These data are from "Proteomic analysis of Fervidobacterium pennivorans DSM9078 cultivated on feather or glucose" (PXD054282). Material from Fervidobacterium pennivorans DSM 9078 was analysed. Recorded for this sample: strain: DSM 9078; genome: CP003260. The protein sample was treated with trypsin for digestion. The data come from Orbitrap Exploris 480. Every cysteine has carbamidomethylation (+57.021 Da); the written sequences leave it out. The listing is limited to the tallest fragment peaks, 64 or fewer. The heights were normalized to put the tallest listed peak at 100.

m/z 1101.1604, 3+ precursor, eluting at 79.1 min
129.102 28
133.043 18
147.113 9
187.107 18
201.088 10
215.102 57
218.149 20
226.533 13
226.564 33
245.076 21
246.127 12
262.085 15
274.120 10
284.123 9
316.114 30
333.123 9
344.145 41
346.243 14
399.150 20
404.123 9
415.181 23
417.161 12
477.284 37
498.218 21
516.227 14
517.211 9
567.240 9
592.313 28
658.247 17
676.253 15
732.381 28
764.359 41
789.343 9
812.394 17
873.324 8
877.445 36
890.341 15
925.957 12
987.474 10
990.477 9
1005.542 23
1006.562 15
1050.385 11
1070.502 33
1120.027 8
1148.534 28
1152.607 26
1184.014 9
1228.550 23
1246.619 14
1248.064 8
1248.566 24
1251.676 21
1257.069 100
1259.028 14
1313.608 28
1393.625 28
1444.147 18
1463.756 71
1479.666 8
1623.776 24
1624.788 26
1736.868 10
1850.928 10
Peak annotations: 147.113 y1 +K; 218.149 y2 +A; 346.243 y3 +K; 477.284 y4 +M; 592.313 y5 +D; 764.359 y7 +GD; 877.445 y8 +L; 1005.542 y9 +K; 1152.607 y10 +F; 1251.676 y11 +V; 1463.756 y13 +PD; 732.381 y13^2; 1623.776 y14 +C; 812.394 y14^2; 1736.868 y15 +L; 1850.928 y16 +N; 925.957 y16^2; 990.477 y17^2 +E; 1070.502 y18^2 +C; 1120.027 y19^2 +V; 1148.534 y20^2 +G; 1228.550 y21^2 +C; 1257.069 y22^2 +G; 1313.608 y23^2 +I; 1393.625 y24^2 +C; 1444.147 y25^2 +T; 1479.666 y26^2 +A; 215.102 b2 +VD; 344.145 b3 +E; 415.181 b4 +A; 516.227 b5 +T; 676.253 b6 +C; 789.343 b7 +I; 129.102 y1-18; 1248.064 y22-18^2; 498.218 b5-18; 658.247 b6-18; 187.107 a2; 201.088 int(EA); 245.076 int(DE); 246.127 int(CI-28); 262.085 int(TC); 274.120 int(CI); 316.114 int(DEA); 333.123 int(ATC); 404.123 int(CEN); 417.161 int(DEAT); 133.043 C(cam) immonium; 1248.566 y22-18^2 M+1; 1624.788 y14 M+1
Ranking:
#1 VDEATCIGCGVCENLCPDVFKLGDDMKAK, 0.99
From protein: Ferredoxin (Ferpe_0002, H9U9H2) | Order not shown by the fragments: V1-D2, P17-D18, G23-D24